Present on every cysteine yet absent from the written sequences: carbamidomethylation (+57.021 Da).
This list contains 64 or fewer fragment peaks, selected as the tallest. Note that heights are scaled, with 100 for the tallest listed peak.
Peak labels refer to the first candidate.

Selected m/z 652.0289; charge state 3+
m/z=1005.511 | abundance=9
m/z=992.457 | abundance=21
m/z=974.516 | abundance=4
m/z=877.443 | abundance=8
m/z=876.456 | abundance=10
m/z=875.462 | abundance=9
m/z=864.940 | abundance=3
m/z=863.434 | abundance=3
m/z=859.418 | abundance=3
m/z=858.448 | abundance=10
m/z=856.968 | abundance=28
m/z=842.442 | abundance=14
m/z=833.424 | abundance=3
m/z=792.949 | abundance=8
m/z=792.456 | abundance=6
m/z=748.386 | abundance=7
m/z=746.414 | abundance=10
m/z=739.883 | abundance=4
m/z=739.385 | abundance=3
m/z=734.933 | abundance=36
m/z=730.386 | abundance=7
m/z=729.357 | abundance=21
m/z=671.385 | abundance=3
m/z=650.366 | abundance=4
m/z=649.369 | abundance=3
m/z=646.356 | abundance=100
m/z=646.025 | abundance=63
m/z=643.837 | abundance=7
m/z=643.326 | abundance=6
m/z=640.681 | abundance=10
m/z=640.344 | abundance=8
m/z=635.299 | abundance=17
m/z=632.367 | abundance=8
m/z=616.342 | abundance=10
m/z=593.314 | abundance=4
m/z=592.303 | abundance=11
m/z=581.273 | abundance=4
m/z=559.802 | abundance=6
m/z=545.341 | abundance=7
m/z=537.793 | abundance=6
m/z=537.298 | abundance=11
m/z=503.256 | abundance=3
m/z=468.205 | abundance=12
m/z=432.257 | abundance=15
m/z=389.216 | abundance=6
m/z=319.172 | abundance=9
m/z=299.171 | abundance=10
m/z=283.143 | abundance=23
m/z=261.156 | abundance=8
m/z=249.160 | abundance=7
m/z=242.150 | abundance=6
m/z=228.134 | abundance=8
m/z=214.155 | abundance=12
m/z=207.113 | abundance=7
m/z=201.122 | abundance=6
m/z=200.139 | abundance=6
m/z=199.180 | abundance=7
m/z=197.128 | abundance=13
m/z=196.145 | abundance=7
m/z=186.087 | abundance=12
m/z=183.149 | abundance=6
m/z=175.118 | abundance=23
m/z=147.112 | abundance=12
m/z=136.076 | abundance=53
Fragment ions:
y1: 175.118
y3: 319.172
y4: 432.257
y5: 545.341
y6: 632.367
y7: 746.414
y8: 875.462
y9: 974.516
y13(2+): 734.933
y14(2+): 792.456
y15(2+): 856.968
b2: 242.150
b4-18: 468.205
a2: 214.155
parent-18(3+): 646.025
parent-17(3+): 646.356
int(SL): 201.122
Interpretation: QLEDKRPIVENSLLSGR
Confidence in the match: 99%
Elemental formula: C83H144N26O28
Calculated monoisotopic mass: 1953.0643 Da
Precursor error: +0.3 ppm
Intensity explained: 45%
Backbone bonds with an ion: 11 of 16
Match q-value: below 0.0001
Precursor neutral mass: 1953.065 Da

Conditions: Derived from Nasonia vitripennis. For digestion, trypsin was used. The data come from Q Exactive HF.